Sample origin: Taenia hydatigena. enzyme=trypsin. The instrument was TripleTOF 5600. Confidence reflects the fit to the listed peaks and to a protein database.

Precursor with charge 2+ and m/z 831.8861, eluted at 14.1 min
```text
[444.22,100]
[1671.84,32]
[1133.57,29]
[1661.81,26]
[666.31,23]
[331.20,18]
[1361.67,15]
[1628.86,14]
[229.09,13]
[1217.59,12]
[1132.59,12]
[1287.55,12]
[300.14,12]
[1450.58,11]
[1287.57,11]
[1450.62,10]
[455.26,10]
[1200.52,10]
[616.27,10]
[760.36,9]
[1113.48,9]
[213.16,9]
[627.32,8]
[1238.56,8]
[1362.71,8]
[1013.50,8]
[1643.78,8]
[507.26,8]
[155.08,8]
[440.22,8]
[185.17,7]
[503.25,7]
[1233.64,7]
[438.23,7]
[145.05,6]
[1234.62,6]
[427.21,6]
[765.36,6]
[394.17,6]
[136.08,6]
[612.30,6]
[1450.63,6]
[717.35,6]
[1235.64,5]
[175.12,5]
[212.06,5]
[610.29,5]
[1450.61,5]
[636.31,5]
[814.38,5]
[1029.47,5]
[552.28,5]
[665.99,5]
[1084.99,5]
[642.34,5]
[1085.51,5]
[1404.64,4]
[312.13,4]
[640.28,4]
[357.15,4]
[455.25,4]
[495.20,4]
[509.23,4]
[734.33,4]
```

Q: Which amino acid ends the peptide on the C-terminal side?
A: Lysine (K)

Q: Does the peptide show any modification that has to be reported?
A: Yes. What should be reported: carbamidomethylation on C7.

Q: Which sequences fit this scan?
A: LVYSSSC[Carbamidomethyl]TVYGDPSK
Posterior probability: 99%
Other candidates: none found

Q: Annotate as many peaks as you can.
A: y6 = 666.31 | y3 = 331.20 | y12 = 1287.55 | y13 = 1450.62 | y11 = 1200.52 | y10 = 1113.48 | b2 = 213.16 | a2 = 185.17 | y5 = 503.25 | immonium Y = 136.08

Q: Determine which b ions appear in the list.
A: b2.

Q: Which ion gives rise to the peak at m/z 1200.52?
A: Peak at m/z 1200.52, assigned y11: the last 11 residues (SSCTVYGDPSK), charge 1+.